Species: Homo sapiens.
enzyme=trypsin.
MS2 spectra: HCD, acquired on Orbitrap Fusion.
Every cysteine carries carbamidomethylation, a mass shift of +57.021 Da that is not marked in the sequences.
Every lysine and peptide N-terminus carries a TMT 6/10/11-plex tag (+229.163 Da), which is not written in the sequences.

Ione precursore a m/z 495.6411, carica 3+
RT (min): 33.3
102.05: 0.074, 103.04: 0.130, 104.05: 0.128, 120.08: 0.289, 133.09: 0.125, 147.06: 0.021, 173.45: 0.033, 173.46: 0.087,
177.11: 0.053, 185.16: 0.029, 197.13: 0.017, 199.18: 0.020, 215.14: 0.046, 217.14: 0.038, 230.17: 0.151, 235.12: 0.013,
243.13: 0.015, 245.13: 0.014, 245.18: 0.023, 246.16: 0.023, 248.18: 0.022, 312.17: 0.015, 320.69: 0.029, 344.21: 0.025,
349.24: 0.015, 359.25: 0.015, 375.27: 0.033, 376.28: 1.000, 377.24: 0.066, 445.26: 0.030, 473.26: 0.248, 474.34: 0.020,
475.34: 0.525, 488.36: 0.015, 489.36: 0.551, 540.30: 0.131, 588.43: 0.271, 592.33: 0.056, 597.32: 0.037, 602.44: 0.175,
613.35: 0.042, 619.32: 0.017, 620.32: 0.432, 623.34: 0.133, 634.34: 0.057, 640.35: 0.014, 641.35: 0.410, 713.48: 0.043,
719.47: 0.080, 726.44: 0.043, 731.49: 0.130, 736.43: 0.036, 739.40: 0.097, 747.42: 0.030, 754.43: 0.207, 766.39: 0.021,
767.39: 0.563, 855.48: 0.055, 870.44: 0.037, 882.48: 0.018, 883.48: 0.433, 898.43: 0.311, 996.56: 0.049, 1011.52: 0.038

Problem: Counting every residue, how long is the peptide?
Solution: Length: 8 residues.

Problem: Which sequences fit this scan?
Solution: FYTIEILK
Confidence in the match: 99%

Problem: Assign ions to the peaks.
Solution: 376.28 = y1, 489.36 = y2, 245.18 = y2^2, 602.44 = y3, 731.49 = y4, 377.24 = b1, 540.30 = b2, 641.35 = b3, 754.43 = b4, 883.48 = b5, 996.56 = b6, 359.25 = y1-NH3, 713.48 = y4-H2O, 623.34 = b3-H2O, 736.43 = b4-H2O, 349.24 = a1, 613.35 = a3, 726.44 = a4, 855.48 = a5, 197.13 = int TI-H2O, 215.14 = int TI, 243.13 = int IE, 102.05 = E immonium, 120.08 = F immonium, 230.17 = intact tag